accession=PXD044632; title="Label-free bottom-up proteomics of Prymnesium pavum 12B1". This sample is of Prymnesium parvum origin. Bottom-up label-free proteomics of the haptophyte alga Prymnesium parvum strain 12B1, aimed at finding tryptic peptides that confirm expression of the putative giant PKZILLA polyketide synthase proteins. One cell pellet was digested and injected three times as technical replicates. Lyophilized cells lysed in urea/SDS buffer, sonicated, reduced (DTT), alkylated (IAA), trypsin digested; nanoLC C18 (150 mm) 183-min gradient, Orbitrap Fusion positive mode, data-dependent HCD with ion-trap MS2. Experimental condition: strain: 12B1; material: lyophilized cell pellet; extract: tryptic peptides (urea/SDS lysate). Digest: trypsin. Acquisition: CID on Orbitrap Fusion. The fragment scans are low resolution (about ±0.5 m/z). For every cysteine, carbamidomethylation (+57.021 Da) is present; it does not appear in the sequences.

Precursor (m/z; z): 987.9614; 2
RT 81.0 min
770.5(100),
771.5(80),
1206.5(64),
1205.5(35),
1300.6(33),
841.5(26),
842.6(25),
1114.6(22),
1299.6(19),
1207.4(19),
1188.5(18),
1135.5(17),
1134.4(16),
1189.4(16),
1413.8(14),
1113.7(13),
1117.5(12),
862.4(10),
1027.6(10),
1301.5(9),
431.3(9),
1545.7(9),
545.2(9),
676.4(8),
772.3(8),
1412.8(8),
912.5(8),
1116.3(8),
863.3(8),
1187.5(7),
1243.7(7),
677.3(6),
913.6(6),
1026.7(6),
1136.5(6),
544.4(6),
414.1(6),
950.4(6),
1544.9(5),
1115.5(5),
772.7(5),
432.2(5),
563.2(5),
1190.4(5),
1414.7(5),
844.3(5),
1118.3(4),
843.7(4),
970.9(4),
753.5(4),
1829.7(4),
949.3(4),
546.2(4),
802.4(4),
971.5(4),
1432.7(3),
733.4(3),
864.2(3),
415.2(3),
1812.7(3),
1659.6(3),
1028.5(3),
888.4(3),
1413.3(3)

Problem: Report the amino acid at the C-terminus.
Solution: Lysine, i.e. K.

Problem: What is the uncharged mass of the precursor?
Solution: The expression (m/z − 1.00728) × 2 evaluates to 1973.908 Da.

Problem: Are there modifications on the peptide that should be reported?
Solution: No.

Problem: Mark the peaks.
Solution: y4 (431.3), y5 (544.4), y7 (770.5), y8 (841.5), y9 (912.5), y10 (1026.7), y11 (1113.7), y13 (1299.6), y14 (1412.8), b4 (432.2), b5 (563.2), b6 (676.4), b7 (733.4), b8 (862.4), b9 (949.3), b11 (1134.4), b12 (1205.5), y7-NH3 (753.5), b4-H2O (414.1), b5-H2O (545.2), b8-H2O (844.3), b11-NH3 (1117.5), b12-H2O (1187.5), b12-NH3 (1188.5), b5-H2O isotope (546.2), b11-NH3 isotope (1118.3), b12-NH3 isotope (1189.4)

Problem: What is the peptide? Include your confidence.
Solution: EACAMLGESNAAPELNAVK - 0.99